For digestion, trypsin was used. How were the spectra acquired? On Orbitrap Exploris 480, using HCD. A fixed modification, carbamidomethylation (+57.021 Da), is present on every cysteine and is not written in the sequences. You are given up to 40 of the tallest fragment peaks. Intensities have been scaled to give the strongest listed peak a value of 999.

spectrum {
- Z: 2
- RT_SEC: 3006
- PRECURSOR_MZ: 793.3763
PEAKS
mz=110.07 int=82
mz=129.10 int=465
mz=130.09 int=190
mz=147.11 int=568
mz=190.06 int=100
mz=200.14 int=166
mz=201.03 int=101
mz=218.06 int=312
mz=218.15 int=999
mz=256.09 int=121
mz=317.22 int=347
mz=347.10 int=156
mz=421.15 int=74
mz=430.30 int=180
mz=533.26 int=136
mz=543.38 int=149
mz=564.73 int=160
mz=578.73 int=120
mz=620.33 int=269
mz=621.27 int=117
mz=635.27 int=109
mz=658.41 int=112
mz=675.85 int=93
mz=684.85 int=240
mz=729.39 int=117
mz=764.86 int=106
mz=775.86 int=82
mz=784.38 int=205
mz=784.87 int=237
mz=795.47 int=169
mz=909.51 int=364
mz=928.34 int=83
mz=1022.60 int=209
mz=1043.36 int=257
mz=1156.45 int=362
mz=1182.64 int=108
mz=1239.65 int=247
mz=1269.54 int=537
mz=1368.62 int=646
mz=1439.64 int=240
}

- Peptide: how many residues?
  14 amino acid residues.

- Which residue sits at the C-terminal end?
  Lysine [K].

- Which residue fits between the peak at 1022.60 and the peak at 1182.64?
  A residue mass of 160.03, that of cysteine (C) with carbamidomethylation, matches the observed gap of 160.04.

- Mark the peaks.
  147.11 y1+; 218.15 y2+; 317.22 y3+; 430.30 y4+; 543.38 y5+; 658.41 y6+; 795.47 y7+; 909.51 y8+; 1022.60 y9+; 1182.64 y10+; 1239.65 y11+; 620.33 y11++; 684.85 y12++; 764.86 y13++; 218.06 b2+; 347.10 b3+; 928.34 b8+; 1043.36 b9+; 1156.45 b10+; 578.73 b10++; 1269.54 b11+; 635.27 b11++; 1439.64 b13+; 129.10 y1-H2O+; 130.09 y1-NH3+; 200.14 y2-H2O+; 675.85 y12-H2O++; 190.06 a2+; 784.38 precursor-H2O++; 784.87 precursor-NH3++; 110.07 imm. H

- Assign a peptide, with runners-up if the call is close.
  GCEGCINHDILVAK 0.99